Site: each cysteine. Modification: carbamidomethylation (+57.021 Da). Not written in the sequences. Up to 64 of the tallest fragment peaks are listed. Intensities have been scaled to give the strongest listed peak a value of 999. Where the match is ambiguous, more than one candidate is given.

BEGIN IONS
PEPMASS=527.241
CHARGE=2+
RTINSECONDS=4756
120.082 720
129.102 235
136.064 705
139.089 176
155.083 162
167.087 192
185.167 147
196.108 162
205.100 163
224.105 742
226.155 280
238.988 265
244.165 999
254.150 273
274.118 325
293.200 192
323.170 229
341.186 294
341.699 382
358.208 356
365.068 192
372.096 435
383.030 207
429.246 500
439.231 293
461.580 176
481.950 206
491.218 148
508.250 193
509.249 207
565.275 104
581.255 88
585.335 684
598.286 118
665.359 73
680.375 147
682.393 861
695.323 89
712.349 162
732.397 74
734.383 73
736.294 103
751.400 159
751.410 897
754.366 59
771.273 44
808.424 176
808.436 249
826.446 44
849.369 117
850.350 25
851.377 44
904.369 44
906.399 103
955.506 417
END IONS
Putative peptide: FGS[Phospho]PGVANPK
Est. probability: 99%
Other candidates: none close
Modifications: phosphorylation on S3; Chemical formula: C44H69N12O16P; Matched intensity: 58%; Bond coverage: 7 of 9
Fragment annotation:
y(2) 244.17
y(8)-H3PO4 751.41
y(7) 682.39
immonium F 120.08
y(6) 585.34
y(4) 429.25
b(3) 372.10
y(7)++ 341.70
y(3) 358.21
b(3)-H3PO4 274.12
y(3)-NH3 341.19
internal PGVAN 439.23
y(2)-H2O 226.16
internal PGV 254.15
y(9)-H3PO4 808.44
y(1)-H2O 129.10
b(2) 205.10
internal PG 155.08
b(8)-H3PO4 712.35
y(9) 906.40
y(7)-NH3 665.36

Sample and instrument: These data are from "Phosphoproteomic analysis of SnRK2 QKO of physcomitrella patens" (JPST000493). Conditions of this sample: organism: Physcomitrella patens. Proteolytic enzyme: trypsin. Measurements were performed with TripleTOF 5600 as the instrument.